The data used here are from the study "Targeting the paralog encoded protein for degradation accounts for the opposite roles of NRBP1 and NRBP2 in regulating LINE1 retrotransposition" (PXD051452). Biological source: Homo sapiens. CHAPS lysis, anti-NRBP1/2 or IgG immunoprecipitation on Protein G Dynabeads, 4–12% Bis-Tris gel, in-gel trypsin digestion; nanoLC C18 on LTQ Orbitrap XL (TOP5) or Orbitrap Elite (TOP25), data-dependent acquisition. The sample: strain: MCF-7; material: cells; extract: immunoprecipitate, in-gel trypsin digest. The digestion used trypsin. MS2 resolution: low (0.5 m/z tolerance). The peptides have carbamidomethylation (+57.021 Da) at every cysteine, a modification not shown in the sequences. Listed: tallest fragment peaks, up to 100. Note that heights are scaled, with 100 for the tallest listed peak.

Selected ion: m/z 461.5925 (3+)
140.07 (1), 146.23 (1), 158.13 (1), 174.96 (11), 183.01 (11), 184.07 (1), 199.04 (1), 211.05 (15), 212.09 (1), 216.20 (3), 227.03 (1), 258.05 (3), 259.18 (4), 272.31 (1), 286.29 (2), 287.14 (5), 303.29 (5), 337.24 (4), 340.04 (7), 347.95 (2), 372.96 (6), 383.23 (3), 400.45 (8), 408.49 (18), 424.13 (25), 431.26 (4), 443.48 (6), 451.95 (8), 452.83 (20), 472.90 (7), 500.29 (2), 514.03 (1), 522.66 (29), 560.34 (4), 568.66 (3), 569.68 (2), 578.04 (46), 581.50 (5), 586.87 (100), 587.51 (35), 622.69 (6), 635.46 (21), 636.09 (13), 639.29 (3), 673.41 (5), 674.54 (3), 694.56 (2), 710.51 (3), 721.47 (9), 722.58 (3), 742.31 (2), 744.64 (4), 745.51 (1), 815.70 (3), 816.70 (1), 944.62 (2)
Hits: {"(+26.02)-LAEVEAALEKQR": "75%"}
Measured neutral mass: 1381.756 Da
Peak labels: y(1) 174.96, a(2) 183.01, b(2) 211.05, y(3)++ 216.20, y(2) 303.29, y(5)++ 337.24, b(3) 340.04, y(6)++ 372.96, y(7)++ 408.49, y(3) 431.26, y(8)++ 472.90, y(9)++ 522.66, y(4) 560.34, y(10)++ 586.87, b(6) 639.29, y(5) 673.41